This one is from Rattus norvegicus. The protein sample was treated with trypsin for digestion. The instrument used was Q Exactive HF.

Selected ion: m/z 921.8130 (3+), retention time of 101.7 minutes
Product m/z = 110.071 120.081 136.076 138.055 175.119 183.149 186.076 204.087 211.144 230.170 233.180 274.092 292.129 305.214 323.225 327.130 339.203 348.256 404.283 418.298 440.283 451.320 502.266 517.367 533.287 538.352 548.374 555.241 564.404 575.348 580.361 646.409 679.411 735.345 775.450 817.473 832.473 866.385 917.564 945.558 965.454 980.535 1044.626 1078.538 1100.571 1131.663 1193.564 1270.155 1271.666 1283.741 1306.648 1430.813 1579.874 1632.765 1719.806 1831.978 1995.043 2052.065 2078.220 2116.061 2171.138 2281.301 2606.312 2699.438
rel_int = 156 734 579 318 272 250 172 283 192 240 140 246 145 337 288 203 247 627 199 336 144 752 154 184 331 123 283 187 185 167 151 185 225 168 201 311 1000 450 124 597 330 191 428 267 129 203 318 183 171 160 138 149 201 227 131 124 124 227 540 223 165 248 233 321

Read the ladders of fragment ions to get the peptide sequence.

The neutral mass calculated from the precursor m/z 921.8130 and charge 3+ is 2762.417 Da.

For the y series, read from the C-terminus and start from water plus a proton (19.018):
y1 175.119: +156.101 = R
y? 533.287: +358.168 = a stretch of undetermined residues
y? 735.345: +202.058 = a gap that may be A + M, or D + S (this step gives no order)
y? 866.385: +131.040 = M
y? 965.454: +99.069 = V
y? 1078.538: +113.084 = L/I
y? 1193.564: +115.026 = D
y? 1306.648: +113.084 = L/I
y? 1632.765: +326.117 = maybe Y + Y
y? 1719.806: +87.041 = S
Delta (MH+ - last y): 1043.62 = a stretch of undetermined residues

The b-ion series, read from the N-terminus, with a start of 1.007 (one proton):
b1 418.298: +417.291 = L/I with the terminal +304.21
b2 517.367: +99.069 = V
b3 646.409: +129.042 = E
b4 775.450: +129.041 = E
b5 832.473: +57.023 = G
b6 945.558: +113.085 = L/I
b7 1044.626: +99.068 = V
b8 1131.663: +87.037 = S

That gives (+304.21)-LVEEGLVS[326.117 Da]LDLVM[202.058 Da][358.168 Da]R; these steps do not settle the rest. L stands for leucine or isoleucine, which have the same mass.

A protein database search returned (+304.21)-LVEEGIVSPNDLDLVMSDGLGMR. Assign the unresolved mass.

326.117 Da is PND, whose residues add up to 326.123.
202.058 Da is SD, whose residues add up to 202.059.
358.168 Da is GLGM, whose residues add up to 358.167.
Peptide mass: 2762.416 Da (calculated).

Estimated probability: 99%
Ion assignments:
175.119: y1
305.214: intact tag
327.130: internal PND
418.298: b1
517.367: b2
533.287: y5
555.241: internal PNDLD
646.409: b3
735.345: y7
775.450: b4
832.473: b5
866.385: y8
917.564: a6
945.558: b6
965.454: y9
1044.626: b7
1078.538: y10
1131.663: b8
1193.564: y11
1306.648: y12
1632.765: y15
1719.806: y16